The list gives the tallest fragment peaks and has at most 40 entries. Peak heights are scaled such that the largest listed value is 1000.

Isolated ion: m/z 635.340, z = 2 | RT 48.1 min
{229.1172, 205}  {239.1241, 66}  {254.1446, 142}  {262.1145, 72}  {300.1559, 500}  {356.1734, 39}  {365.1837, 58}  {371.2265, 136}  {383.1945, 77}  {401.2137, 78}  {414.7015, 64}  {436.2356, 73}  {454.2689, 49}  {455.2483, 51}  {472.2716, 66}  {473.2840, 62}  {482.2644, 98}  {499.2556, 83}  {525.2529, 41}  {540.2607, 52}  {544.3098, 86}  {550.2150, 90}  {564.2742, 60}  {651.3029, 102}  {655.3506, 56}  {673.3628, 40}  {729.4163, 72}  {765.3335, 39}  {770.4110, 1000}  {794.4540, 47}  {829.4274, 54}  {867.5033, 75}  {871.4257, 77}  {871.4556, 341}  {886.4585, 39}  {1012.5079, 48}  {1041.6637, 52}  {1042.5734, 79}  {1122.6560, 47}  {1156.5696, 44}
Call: VEAVTPEAGGALR [near certain, 99%]
Modifications: none | Formula: C54H92N16O19 | Matched intensity: 55% | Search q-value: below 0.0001 | Species: Caulobacter vibrioides
What each peak is: 473.2840 [y5]; 544.3098 [y6 +A]; 673.3628 [y7 +E]; 770.4110 [y8 +P]; 871.4556 [y9 +T]; 436.2356 [y9(2+)]; 229.1172 [b2 +VE]; 300.1559 [b3 +A]; 655.3506 [y7-H2O]; 482.2644 [b5-H2O]

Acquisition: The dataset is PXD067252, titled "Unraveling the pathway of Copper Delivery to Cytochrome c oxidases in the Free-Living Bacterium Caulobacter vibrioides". The sample comes from Caulobacter vibrioides NA1000. Sample details: strain: NA1000; material: whole cells. Enzyme used for proteolysis: trypsin. Analysis was carried out on timsTOF Pro.